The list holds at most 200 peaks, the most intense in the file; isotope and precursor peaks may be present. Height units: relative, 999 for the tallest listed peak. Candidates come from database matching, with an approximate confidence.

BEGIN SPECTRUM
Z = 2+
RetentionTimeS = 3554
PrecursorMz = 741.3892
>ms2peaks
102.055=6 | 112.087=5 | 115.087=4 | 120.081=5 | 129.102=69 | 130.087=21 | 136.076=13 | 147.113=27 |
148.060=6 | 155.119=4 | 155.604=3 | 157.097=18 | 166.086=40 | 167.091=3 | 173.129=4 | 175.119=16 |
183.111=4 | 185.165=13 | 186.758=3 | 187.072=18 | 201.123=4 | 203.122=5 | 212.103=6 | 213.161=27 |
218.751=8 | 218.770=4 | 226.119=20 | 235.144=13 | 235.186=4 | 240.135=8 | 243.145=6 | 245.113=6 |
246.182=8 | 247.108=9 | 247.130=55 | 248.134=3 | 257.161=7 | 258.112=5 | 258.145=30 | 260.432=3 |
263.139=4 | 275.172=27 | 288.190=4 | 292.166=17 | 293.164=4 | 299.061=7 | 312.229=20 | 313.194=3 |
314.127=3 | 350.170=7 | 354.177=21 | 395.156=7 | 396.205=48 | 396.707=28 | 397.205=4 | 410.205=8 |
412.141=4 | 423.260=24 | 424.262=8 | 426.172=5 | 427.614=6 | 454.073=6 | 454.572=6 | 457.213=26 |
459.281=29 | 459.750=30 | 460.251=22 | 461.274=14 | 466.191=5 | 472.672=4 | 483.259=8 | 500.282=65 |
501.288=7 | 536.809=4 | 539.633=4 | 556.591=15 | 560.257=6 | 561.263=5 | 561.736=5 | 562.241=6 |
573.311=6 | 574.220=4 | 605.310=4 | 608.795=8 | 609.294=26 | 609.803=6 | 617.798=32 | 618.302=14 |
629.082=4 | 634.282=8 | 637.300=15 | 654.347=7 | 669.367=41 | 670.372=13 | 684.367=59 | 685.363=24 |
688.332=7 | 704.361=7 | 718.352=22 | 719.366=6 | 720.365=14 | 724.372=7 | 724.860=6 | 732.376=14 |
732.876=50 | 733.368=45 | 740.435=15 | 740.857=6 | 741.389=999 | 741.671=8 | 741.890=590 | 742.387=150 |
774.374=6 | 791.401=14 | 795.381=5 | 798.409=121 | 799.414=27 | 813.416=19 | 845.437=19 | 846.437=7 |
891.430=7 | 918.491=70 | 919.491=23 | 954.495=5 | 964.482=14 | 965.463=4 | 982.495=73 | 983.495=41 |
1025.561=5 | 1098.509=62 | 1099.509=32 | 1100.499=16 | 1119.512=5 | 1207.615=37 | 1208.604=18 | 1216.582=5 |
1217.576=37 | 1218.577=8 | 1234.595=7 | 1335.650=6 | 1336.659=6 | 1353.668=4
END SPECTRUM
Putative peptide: (+57.02)-RQDLVEPSPQQK
Reliability: 55%
Alternatives: RQD(+57.02)LVEPSPQQK, 10%
The site of the modification is ambiguous.
Marked peaks for the first candidate: precursor++ at 741.389; precursor++ iso1 at 741.890; precursor++ iso2 at 742.387; b6 at 798.409; b8 at 982.495; y1-H2O at 129.102; y4 at 500.282; y6 at 684.367; precursor-NH3++ at 732.876; b8 iso1 at 983.495; b5 at 669.367; b10 at 1207.615; y2-NH3 at 258.145; b6 iso1 at 799.414; y2 at 275.172; y1 at 147.113; b3 at 457.213; y1-NH3 at 130.087; internal-PQQ at 354.177; y7 at 813.416; b8-H2O at 964.482; precursor-H2O++ at 732.376; b5 iso1 at 670.372; y4-NH3 at 483.259; internal-PSPQ at 410.205; y4 iso1 at 501.288; y2-H2O at 257.161; imm E at 102.055; a8 at 954.495; y9 at 1025.561; imm R-NH3 at 112.087; b8-NH3 at 965.463

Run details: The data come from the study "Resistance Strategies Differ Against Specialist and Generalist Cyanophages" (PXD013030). The peptides result from digestion with trypsin. Mass spectrometer: Q Exactive. Fragmentation method: HCD.